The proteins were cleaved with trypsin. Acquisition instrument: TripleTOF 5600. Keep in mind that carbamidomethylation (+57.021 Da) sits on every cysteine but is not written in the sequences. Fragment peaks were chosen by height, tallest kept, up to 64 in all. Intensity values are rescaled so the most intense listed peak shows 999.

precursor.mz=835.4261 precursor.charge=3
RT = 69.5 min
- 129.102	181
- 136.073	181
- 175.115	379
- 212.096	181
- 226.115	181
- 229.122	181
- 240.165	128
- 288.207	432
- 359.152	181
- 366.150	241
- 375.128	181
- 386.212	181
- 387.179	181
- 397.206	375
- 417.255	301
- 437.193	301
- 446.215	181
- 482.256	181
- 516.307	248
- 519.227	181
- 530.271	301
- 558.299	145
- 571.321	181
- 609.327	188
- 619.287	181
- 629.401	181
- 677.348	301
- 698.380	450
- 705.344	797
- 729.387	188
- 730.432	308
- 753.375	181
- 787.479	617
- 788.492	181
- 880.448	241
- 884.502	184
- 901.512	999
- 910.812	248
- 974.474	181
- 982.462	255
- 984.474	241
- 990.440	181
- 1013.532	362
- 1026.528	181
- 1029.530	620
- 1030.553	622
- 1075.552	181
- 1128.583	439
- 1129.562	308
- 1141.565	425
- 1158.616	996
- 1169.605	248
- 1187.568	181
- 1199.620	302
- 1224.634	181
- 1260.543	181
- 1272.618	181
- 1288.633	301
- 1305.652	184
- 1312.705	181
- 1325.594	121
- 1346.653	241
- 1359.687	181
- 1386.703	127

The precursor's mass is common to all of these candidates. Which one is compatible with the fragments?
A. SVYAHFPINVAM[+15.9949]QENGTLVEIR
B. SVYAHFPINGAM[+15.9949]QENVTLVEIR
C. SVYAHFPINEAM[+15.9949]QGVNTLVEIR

Pick A, SVYAHFPINVAM[+15.9949]QENGTLVEIR.

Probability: 99%
Peak identities: 288.207 -> y(2), 516.307 -> y(4), 629.401 -> y(5), 730.432 -> y(6), 787.479 -> y(7), 901.512 -> y(8), 1030.553 -> y(9), 1158.616 -> y(10), 1305.652 -> y(11), 705.344 -> b(6), 1029.530 -> b(9), 1128.583 -> b(10), 1199.620 -> b(11), 1346.653 -> b(12), 1013.532 -> y(9)-NH3, 1141.565 -> y(10)-NH3, 1288.633 -> y(11)-NH3, 729.387 -> y(13)-H2O^2, 136.073 -> Imm-Y